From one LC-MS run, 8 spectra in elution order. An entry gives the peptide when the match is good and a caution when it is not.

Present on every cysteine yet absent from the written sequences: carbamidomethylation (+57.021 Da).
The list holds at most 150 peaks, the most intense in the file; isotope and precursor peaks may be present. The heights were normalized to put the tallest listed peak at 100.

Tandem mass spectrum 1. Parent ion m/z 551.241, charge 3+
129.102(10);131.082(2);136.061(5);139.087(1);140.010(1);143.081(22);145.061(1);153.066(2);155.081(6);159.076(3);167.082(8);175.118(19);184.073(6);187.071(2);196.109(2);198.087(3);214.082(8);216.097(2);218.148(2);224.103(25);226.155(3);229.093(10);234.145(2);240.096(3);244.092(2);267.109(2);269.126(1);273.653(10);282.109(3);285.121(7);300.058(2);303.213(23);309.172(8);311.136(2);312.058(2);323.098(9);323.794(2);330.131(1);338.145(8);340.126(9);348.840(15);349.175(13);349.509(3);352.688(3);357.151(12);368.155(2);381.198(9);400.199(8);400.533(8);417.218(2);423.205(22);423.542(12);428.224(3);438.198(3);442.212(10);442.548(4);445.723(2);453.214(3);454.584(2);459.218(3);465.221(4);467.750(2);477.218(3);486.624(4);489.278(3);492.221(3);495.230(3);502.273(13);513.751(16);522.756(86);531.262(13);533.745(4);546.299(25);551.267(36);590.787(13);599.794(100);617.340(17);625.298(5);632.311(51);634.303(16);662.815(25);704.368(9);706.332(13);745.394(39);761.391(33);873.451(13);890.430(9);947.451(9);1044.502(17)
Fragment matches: 175.118 y1, 303.213 y2, 489.278 y4, 546.299 y5, 273.653 y5^2+, 617.340 y6, 309.172 y6^2+, 704.368 y7, 352.688 y7^2+, 761.391 y8, 381.198 y8^2+, 890.430 y9, 445.723 y9^2+, 947.451 y10, 1044.502 y11, 522.756 y11^2+, 599.794 y13^2+, 143.081 b2, 465.221 y10-H2O^2+, 513.751 y11-H2O^2+, 590.787 y13-H2O^2+, 634.303 y14-H3PO4^2+, 662.815 y15-H3PO4^2+, 706.332 y16-H3PO4^2+, 269.126 b4-H2O, 131.082 internal AS-CO, 145.061 internal SG, 155.081 internal PG, 159.076 internal AS, 187.071 internal GE, 198.087 internal ASG-H2O, 216.097 internal ASG, 244.092 internal GEG, 312.058 internal SGS(+79.97), 438.198 internal PGPGE
Top candidate: AASGS(+79.97)PGPGEGSAGGEKR, 99%
Chemical formula: C62H103N22O29P | Theoretical neutral mass: 1650.6999 Da | Protein match: Transcription intermediary factor 1-beta (TRIM28, Q13263) | Residues: 15-32 | Peptide ends: one end was not made by the enzyme

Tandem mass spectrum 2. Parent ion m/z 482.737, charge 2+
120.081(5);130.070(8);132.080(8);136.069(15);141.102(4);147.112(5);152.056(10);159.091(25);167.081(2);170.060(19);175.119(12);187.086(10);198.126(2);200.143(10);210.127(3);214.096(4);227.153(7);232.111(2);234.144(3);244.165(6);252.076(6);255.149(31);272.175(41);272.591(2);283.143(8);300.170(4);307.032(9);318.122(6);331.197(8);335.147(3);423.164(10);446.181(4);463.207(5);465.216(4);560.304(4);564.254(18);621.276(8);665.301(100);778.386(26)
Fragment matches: 175.119 y1, 335.147 y2, 463.207 y3, 564.254 y4, 665.301 y5, 778.386 y6, 300.170 b2, 318.122 y2-NH3, 446.181 y3-NH3, 272.175 a2, 159.091 immonium W
Top candidate: WITTQCR, 99%
Chemical formula: C41H65N13O12S | Theoretical neutral mass: 963.4596 Da | Protein match: Transgelin-2 (TAGLN2, P37802) | Residues: 33-39 | Peptide ends: one end was not made by the enzyme

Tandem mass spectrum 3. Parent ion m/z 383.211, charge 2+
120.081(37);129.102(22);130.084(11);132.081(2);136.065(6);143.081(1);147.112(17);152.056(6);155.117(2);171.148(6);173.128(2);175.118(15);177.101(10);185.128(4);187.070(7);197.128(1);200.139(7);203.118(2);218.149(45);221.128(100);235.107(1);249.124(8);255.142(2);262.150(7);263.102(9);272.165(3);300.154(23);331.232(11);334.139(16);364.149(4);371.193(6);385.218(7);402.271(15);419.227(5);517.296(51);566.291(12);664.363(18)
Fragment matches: 147.112 y1, 218.149 y2, 331.232 y3, 517.296 y5, 664.363 y6, 249.124 b2, 129.102 y1-H2O, 130.084 y1-NH3, 200.139 y2-H2O, 221.128 a2, 185.128 internal LA, 187.070 internal AD, 300.154 internal ADL, 334.139 internal FAD, 371.193 internal ADLA, 120.081 immonium F
Top candidate: TFADLAK, 85% / TFDALAK, 10%
Two adjacent residues could be the other way round.
Chemical formula: C35H56N8O11 | Theoretical neutral mass: 764.4069 Da | Protein match: E3 SUMO-protein ligase RanBP2 (RANBP2, P49792) | Residues: 1946-1952 | Peptide ends: one end was not made by the enzyme

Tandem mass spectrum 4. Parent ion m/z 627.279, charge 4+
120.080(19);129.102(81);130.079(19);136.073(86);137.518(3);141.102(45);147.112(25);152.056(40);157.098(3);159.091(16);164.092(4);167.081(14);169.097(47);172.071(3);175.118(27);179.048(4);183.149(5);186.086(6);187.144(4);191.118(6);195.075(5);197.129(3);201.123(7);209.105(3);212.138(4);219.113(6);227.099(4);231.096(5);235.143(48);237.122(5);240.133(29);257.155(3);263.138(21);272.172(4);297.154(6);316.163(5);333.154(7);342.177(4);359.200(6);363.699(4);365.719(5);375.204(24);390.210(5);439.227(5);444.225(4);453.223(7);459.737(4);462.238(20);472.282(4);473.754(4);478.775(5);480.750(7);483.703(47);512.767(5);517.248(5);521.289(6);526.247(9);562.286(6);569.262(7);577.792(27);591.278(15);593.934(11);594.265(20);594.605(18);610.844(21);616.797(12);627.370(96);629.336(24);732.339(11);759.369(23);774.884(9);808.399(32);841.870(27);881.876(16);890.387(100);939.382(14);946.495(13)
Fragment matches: 147.112 y1, 375.204 y3, 462.238 y4, 591.278 y5, 939.382 y16^2+, 169.097 b2, 316.163 b3, 629.336 b6, 363.699 b7^2+, 129.102 y1-H2O, 444.225 y4-H2O, 841.870 y15-H3PO4^2+, 890.387 y16-H3PO4^2+, 141.102 a2, 333.154 internal FGQ, 120.080 immonium F
Top candidate: PAFGQKPPLS(+79.97)TENSHEDESPMK, 55% / PAFGQKPPLSTENS(+79.97)HEDESPMK, 20% / PAFGQKPPLST(+79.97)ENSHEDESPMK, 10%
Same sequence; the site is what is uncertain.
Protein match: FYN-binding protein 1 (FYB1, O15117) | Residues: 196-217

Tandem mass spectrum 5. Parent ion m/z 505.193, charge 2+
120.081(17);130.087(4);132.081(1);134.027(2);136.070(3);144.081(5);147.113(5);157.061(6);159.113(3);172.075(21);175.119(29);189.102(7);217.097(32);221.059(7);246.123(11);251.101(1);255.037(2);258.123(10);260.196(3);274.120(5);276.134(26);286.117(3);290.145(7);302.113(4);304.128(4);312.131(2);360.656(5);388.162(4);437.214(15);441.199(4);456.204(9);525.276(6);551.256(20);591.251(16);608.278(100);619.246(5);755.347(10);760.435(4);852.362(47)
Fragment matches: 175.119 y1, 290.145 y2, 437.214 y3, 551.256 y4, 276.134 y4^2+, 608.278 y5, 755.347 y6, 255.037 b2, 591.251 y5-NH3, 157.061 b2-H3PO4, 304.128 b3-H3PO4, 456.204 parent-H3PO4^2+, 120.081 immonium F
Top candidate: SS(+79.97)FGNFDR, 55% / S(+79.97)SFGNFDR, 45%
Same sequence; the site is what is uncertain.
Protein match: SAM domain-containing protein SAMSN-1 (SAMSN1, Q9NSI8) | Residues: 22-29

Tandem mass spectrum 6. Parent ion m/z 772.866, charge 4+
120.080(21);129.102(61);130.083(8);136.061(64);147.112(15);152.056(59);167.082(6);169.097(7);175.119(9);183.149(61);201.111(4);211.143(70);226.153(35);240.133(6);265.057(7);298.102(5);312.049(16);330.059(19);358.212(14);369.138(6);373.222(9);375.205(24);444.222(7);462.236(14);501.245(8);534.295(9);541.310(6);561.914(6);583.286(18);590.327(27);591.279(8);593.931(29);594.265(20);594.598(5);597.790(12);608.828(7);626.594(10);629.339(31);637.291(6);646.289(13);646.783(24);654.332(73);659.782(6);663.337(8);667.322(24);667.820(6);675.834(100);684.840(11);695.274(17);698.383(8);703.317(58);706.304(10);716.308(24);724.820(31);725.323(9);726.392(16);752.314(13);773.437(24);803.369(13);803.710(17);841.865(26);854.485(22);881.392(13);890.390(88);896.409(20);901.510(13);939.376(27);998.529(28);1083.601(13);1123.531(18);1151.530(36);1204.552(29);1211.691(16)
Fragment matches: 147.112 y1, 375.205 y3, 462.236 y4, 591.279 y5, 706.304 y6, 939.376 y16^2+, 626.594 y16^3+, 211.143 b2, 358.212 b3, 1083.601 b10, 1211.691 b11, 129.102 y1-H2O, 130.083 y1-NH3, 444.222 y4-H2O, 841.865 y15-H3PO4^2+, 890.390 y16-H3PO4^2+, 1204.552 y22-H3PO4^2+, 183.149 a2, 373.222 internal FPK, 501.245 internal PAFGQ, 541.310 internal PKPAF, 629.339 internal PAFGQK, 120.080 immonium F
Top candidate: PLFPKPAFGQKPPLSTENS(+79.97)HEDESPMK, 40% / PLFPKPAFGQKPPLS(+79.97)TENSHEDESPMK, 30% / PLFPKPAFGQKPPLST(+79.97)ENSHEDESPMK, 20%
Same sequence; the site is what is uncertain.
Protein match: FYN-binding protein 1 (FYB1, O15117) | Residues: 191-217

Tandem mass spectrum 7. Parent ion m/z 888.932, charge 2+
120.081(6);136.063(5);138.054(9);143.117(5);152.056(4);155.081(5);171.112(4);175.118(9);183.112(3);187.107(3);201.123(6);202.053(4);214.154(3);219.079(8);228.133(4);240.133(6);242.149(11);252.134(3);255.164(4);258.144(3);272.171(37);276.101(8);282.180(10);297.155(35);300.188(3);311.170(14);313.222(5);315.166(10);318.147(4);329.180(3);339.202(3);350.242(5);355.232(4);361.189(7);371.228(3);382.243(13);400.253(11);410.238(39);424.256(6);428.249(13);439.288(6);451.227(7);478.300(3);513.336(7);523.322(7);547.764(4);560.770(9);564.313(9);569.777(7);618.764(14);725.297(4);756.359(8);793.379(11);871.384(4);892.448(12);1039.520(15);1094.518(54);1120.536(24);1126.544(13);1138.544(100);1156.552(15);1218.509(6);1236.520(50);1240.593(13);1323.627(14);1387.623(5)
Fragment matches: 175.118 y1, 272.171 y2, 725.297 y6, 1236.520 y11, 618.764 y11^2+, 201.123 b2, 300.188 b3, 371.228 b4, 428.249 b5, 756.359 y7-H3PO4, 871.384 y8-H3PO4, 1138.544 y11-H3PO4, 1218.509 y11-H2O, 569.777 y11-H3PO4^2+, 183.112 b2-H2O, 282.180 b3-H2O, 410.238 b5-H2O, 523.322 b6-H2O, 400.253 a5, 143.117 internal VA-CO, 155.081 internal PG, 171.112 internal VA, 187.107 internal SV, 228.133 internal VAG, 240.133 internal SVA-H2O, 242.149 internal AGI, 258.144 internal SVA, 315.166 internal SVAG, 339.202 internal AGIP
Top candidate: LSVAGIPGLDEANTS(+79.97)PR, 95%
Chemical formula: C72H122N21O29P | Theoretical neutral mass: 1775.8455 Da | Protein match: Dedicator of cytokinesis protein 2 (DOCK2, Q92608) | Residues: 1766-1782 | Peptide ends: one end was not made by the enzyme

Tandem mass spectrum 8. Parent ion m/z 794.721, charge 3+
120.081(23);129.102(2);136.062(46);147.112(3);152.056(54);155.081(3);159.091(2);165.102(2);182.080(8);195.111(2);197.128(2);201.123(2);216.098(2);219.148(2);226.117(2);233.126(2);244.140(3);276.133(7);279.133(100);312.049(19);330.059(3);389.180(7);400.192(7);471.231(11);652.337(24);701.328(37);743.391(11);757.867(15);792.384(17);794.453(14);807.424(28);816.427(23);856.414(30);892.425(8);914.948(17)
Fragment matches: 182.080 y1, 279.133 y2, 244.140 b2, 892.425 b8, 701.328 b13^2+, 757.867 b14^2+, 914.948 b17^2+, 389.180 y3-H2O, 400.192 b4-H3PO4, 471.231 b5-H3PO4, 652.337 b13-H3PO4^2+, 792.384 b15-H2O^2+, 816.427 b16-H3PO4^2+, 856.414 b16-H2O^2+, 201.123 internal LS, 216.098 internal SQ, 226.117 internal QP, 276.133 internal FQ, 120.081 immonium F
Top candidate: RSSS(+79.97)APLIHGLSDLSQVFQPY, 50% / RSS(+79.97)SAPLIHGLSDLSQVFQPY, 40% / RS(+79.97)SSAPLIHGLSDLSQVFQPY, 5%
Same sequence; the site is what is uncertain.
Protein match: PABIR family member 2 (PABIR2, Q7Z309) | Residues: 22-42

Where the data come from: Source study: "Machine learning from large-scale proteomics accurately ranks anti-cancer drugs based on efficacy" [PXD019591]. Source species: Homo sapiens. Enzymatic digestion was performed using trypsin. Mass spectrometer used: Q Exactive Plus.